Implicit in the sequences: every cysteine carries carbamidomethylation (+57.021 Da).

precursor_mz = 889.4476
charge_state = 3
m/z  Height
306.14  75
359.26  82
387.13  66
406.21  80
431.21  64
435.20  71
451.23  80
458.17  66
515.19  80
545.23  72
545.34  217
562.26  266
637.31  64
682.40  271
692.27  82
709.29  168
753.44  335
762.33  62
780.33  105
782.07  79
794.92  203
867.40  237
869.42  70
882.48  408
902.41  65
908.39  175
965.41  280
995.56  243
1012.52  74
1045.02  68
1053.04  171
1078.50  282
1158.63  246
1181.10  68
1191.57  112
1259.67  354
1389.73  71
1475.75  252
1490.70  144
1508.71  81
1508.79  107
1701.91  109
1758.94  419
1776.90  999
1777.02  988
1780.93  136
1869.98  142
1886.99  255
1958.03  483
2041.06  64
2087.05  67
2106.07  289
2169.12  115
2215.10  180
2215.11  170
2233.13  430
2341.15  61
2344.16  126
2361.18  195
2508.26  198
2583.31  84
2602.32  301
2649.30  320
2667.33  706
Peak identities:
y3	359.26
y4	545.34
y5	682.40
y6	753.44
y7	882.48
y8	995.56
y9	1158.63
y10	1259.67
y12	1475.75
y13++	794.92
y14	1701.91
y15	1758.94
y16	1886.99
y17	1958.03
y18++	1053.04
y19	2233.13
y20	2361.18
y20++	1181.10
y21	2508.26
b3	306.14
b5	562.26
b6	709.29
b7	780.33
b8	908.39
b9	965.41
b10	1078.50
b11	1191.57
b14	1508.71
y16-NH3	1869.98
y18-CH4SO	2041.06
y18-H2O	2087.05
y19-CH4SO	2169.12
y19-H2O	2215.11
y20-NH3	2344.16
b5-NH3	545.23
b6-NH3	692.27
b7-H2O	762.33
b14-H2O	1490.70
internal LSET	431.21
internal LEAH	451.23
Sequences that fit:
#1 TGFQQM[+15.9949]AQGLLSETYLEAHWIVK [confident]
Mods: oxidation on M6
Molecular formula: C121H184N30O36S
Theoretical neutral mass: 2665.3210 Da
Precursor error: -0.0 ppm
Share of listed intensity explained: 59%
Bonds covered: 18 of 22
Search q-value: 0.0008
Observed mass: 2665.321 Da
Order not shown by the fragments: T1-G2, S12-E13, I21-K23

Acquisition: The analysed material came from Mus musculus. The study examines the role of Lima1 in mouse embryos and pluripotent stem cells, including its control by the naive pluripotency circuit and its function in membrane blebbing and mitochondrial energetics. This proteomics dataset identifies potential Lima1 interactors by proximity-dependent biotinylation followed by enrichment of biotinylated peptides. Proteins were proteolysed with trypsin. Spectra from timsTOF Pro. Fragment peaks have been charge-reduced to 1+ wherever their charge could be determined.